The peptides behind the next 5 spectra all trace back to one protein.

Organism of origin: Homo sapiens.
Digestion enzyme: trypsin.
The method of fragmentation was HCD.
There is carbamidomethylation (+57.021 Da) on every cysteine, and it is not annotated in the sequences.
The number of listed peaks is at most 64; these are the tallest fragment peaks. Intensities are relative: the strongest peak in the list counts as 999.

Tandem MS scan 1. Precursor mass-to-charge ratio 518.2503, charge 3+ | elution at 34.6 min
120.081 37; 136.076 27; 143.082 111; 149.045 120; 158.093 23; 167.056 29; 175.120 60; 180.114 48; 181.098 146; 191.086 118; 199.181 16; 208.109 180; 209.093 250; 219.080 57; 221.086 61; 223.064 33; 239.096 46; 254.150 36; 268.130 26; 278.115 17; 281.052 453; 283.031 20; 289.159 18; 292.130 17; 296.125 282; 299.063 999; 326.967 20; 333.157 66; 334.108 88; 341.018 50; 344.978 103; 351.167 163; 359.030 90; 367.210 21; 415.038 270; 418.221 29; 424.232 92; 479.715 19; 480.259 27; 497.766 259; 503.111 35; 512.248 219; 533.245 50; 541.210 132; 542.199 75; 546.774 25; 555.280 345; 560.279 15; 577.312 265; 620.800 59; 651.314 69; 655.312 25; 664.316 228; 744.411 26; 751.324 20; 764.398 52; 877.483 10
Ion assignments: {"y1": 175.120, "y4": 480.259, "y5": 577.312, "y5++": 289.159, "y6++": 367.210, "y7++": 424.232, "y8++": 497.766, "y9++": 555.280, "y10++": 620.800, "y11++": 664.316, "y1-NH3": 158.093, "y5-NH3": 560.279, "y11-H2O++": 655.312, "b2-H2O": 208.109, "b2-NH3": 209.093, "b3-NH3": 296.125, "b5-H2O": 541.210, "b5-NH3": 542.199, "b8-H2O++": 479.715, "prec-H2O+++": 512.248, "int(SM-CO)": 191.086, "int(SM)": 219.080, "int(SMD)": 334.108, "int(FNR)": 418.221, "int(DFNR)": 533.245, "immonium F": 120.081}
Proposed sequence: QPSMDFNRPGTFR
Match confidence: 0.99
Could also be: none

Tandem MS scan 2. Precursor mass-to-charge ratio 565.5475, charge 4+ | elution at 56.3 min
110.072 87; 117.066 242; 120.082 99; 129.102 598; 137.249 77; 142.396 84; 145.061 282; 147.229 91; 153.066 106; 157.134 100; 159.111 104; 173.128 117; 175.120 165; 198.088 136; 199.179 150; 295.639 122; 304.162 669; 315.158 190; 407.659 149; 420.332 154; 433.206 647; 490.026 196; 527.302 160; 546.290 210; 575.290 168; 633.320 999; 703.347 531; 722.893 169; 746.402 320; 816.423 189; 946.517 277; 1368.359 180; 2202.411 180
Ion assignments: {"y1": 175.120, "y2": 304.162, "y3": 433.206, "y4": 546.290, "y5": 633.320, "y6": 746.402, "y8": 946.517, "b2": 145.061, "b6++": 295.639, "b7": 703.347, "b8": 816.423, "b3-H2O": 198.088, "a2": 117.066, "immonium H": 110.072}
Proposed sequence: GSADMKLLSSSVHSLLSLEER
Match confidence: 0.99
Could also be: none

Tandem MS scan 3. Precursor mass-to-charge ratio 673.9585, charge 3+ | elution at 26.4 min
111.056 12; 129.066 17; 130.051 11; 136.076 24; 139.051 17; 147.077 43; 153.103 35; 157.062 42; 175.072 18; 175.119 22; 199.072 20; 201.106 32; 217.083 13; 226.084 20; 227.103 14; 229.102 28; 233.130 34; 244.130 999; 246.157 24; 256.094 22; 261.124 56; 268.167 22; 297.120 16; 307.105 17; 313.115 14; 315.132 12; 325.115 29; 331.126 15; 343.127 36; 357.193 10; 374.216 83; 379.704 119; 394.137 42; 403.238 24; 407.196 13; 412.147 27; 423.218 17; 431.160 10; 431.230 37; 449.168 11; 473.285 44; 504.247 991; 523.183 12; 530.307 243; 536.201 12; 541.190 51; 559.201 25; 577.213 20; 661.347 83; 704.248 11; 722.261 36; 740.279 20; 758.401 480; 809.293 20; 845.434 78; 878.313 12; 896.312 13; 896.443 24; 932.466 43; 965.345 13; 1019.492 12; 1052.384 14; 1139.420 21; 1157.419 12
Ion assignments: {"y1": 175.119, "y2": 246.157, "y3": 374.216, "y4": 473.285, "y5": 530.307, "y6": 661.347, "y7": 758.401, "y7++": 379.704, "y8": 845.434, "y8++": 423.218, "y9": 932.466, "y10": 1019.492, "b6": 577.213, "b7": 740.279, "y3-NH3": 357.193, "b3-H2O": 256.094, "b4-H2O": 343.127, "b6-H2O": 559.201, "b7-H2O": 722.261, "b8-H2O": 809.293, "b12-H2O": 1157.419, "immonium Y": 136.076}
Proposed sequence: EGSSSEYSSSSSSPMGVQAR
Match confidence: 0.98
Could also be: none

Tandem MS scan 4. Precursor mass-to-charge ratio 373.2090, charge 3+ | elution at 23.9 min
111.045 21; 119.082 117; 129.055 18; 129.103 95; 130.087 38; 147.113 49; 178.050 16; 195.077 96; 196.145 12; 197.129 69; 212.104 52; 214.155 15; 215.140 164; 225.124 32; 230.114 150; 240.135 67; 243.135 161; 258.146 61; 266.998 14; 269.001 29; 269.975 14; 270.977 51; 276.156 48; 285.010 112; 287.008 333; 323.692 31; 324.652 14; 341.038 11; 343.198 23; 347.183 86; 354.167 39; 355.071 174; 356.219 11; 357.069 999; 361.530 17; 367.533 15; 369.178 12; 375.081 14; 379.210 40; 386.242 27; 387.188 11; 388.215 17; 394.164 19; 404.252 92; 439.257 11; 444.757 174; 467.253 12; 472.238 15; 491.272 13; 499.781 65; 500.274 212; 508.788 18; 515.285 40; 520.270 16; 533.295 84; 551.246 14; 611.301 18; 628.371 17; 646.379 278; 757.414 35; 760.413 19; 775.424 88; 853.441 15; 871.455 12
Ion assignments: {"y1": 147.113, "y2": 276.156, "y3": 404.252, "y4": 533.295, "y5": 646.379, "y5++": 323.692, "y6": 775.424, "y6++": 388.215, "y7++": 444.757, "y8++": 508.788, "b2": 230.114, "b3": 343.198, "b4": 472.238, "y1-H2O": 129.103, "y1-NH3": 130.087, "y2-H2O": 258.146, "y3-H2O": 386.242, "y4-H2O": 515.285, "y5-H2O": 628.371, "y6-H2O": 757.414, "y6-H2O++": 379.210, "y8-H2O++": 499.781, "y8-NH3++": 500.274, "b2-H2O": 212.104, "prec-NH3+++": 367.533, "int(LEL)": 356.219, "int(EKE-H2O)": 369.178, "int(EKE)": 387.188}
Proposed sequence: TQLELEKEK
Match confidence: 0.99
Could also be: none

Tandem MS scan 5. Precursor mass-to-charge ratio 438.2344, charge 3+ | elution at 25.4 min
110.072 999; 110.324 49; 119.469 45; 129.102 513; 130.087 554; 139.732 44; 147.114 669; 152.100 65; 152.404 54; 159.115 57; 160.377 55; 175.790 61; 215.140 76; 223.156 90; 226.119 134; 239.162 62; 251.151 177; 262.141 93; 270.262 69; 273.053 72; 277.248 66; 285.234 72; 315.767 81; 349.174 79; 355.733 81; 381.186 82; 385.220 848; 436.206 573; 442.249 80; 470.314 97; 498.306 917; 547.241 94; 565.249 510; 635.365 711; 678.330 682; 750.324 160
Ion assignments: {"y1": 147.114, "y2": 262.141, "y3": 349.174, "y4": 436.206, "y5": 565.249, "y6": 678.330, "b3": 385.220, "b4": 498.306, "b5": 635.365, "y1-H2O": 129.102, "y1-NH3": 130.087, "y5-H2O": 547.241, "a4": 470.314, "int(IH-CO)": 223.156, "int(IH)": 251.151, "immonium H": 110.072}
Proposed sequence: RVEIHLESSDK
Match confidence: 0.99
Could also be: none

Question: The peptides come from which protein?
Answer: Zinc finger CCHC domain-containing protein 14 (ZCCHC14, Q8WYQ9).

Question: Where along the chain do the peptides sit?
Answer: TQLELEKEK (349-357), EGSSSEYSSSSSSPMGVQAR (413-432), RVEIHLESSDK (445-455), GSADMKLLSSSVHSLLSLEER (519-539), QPSMDFNRPGTFR (923-935).

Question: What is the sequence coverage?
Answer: 8% of the sequence (74 out of 949 residues).